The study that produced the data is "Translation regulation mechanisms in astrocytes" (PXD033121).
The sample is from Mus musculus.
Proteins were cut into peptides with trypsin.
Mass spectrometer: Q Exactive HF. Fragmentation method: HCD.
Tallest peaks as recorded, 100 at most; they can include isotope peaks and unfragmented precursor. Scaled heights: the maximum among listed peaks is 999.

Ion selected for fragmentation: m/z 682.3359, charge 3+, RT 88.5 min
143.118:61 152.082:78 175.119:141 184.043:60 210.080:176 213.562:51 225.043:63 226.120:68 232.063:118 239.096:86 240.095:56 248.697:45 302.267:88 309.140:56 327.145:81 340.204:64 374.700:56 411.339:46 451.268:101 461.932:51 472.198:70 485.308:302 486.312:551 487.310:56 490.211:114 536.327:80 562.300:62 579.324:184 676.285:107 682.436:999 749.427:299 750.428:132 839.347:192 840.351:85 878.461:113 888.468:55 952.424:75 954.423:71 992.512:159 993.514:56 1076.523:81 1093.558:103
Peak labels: 175.119 [y1], 451.268 [y3], 579.324 [y4], 749.427 [y6], 878.461 [y7], 992.512 [y8], 1093.558 [y9], 327.145 [b2], 490.211 [b3], 676.285 [b4], 839.347 [b5], 952.424 [b6], 562.300 [y4-NH3], 1076.523 [y9-NH3], 472.198 [b3-H2O], 152.082 [a1], 750.428 [y6 13C], 840.351 [b5 13C], 993.514 [y8 13C]
Suggested sequence: [Acetyl]-HFYWYLTNEGIQYLR
Match probability: 85%
Close rivals: none close
Modified residues: acetylation on the N-terminus | Molecular formula: C99H133N23O25 | Intensity explained: 41% | Bonds covered: 11 of 14 | Precursor neutral mass: 2043.986 Da